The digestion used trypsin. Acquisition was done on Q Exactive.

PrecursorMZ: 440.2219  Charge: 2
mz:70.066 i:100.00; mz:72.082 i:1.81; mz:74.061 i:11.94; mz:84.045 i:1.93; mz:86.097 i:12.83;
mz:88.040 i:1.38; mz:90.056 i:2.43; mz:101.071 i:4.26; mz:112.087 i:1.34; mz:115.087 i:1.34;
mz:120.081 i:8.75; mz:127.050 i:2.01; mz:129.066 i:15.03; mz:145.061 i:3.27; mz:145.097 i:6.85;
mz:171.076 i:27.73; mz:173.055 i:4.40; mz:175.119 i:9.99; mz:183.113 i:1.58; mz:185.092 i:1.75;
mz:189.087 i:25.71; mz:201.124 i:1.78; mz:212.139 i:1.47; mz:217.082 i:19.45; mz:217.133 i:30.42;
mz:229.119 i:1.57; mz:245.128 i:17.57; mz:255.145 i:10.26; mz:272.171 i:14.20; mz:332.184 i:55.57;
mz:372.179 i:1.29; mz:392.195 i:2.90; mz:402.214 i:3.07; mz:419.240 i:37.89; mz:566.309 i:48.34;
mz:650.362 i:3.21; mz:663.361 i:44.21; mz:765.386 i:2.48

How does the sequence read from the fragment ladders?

Precursor m/z = 440.2219, charge = 2+, neutral mass = 878.429 Da.

The y ions, taken from the C-terminus, build up from water plus a proton (19.018):
y1 175.119: +156.101 = R
y2 272.171: +97.052 = P
y3 419.240: +147.069 = F
y4 566.309: +147.069 = F
y5 663.361: +97.052 = P
Delta mass, final y ion to intact peptide (MH+): 216.08 = possibly D + T, or E + S (order not shown)

What the steps support is <216.08>PFFPR; they leave the rest open.

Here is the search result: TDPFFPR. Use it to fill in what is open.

- TD: calculated 216.075, observed 216.08
Whole peptide: calculated 878.429 Da, measured 878.429.

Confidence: 99%
Explained peaks: 70.066 is P immonium, 74.061 is a(1), 88.040 is D immonium, 112.087 is R-NH3 immonium, 120.081 is F immonium, 175.119 is y(1), 189.087 is a(2), 217.082 is b(2), 217.133 is int(PF-CO), 245.128 is int(PF), 255.145 is y(2)-NH3, 272.171 is y(2), 332.184 is y(5) 2+, 392.195 is int(PFF), 402.214 is y(3)-NH3, 419.240 is y(3), 566.309 is y(4), 663.361 is y(5)